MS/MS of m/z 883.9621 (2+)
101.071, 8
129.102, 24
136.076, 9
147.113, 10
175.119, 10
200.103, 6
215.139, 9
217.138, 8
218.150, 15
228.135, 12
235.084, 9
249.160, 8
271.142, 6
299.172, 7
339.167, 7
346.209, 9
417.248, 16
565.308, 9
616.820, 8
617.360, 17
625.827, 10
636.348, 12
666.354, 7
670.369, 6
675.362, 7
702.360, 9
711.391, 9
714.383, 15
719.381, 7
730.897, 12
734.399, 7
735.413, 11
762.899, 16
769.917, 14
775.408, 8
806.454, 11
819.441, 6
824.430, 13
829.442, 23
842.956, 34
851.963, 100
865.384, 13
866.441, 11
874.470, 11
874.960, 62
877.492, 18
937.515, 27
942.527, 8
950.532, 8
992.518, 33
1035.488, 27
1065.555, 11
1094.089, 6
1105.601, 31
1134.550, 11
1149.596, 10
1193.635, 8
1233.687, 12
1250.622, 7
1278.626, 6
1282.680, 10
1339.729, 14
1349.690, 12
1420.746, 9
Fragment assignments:
m/z 175.119: y1
m/z 565.308: y4
m/z 636.348: y5
m/z 735.413: y6
m/z 806.454: y7
m/z 877.492: y8
m/z 992.518: y9
m/z 1105.601: y10
m/z 1233.687: y11
m/z 617.360: y11^2
m/z 719.381: y13^2
m/z 762.899: y14^2
m/z 819.441: y15^2
m/z 775.408: b7
m/z 1420.746: y13-17
m/z 730.897: y14-64^2
m/z 215.139: a2
m/z 851.963: precursor-64^2
m/z 874.960: precursor-18^2
m/z 136.076: immonium Y
Leading candidate: ELSGM[Oxidation]KLDAAVAYLNR
Confidence: 0.99
Alternatives: none in contention
Modified residues: oxidation on M5
Mass error: +3.6 ppm
Matched intensity: 44%
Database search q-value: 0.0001
Source protein: Large ribosomal subunit protein uL22 (rpl22, P62649)
Location: 36-51
Species: Methanococcus maripaludis
Precursor neutral mass: 1765.910 Da

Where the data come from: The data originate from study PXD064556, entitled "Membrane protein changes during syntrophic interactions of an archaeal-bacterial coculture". Organisms in this study: Nitratidesulfovibrio vulgaris str. Hildenborough and Methanococcus maripaludis S2. Digest: trypsin. Fragmentation by HCD; spectra measured on Orbitrap Exploris 480.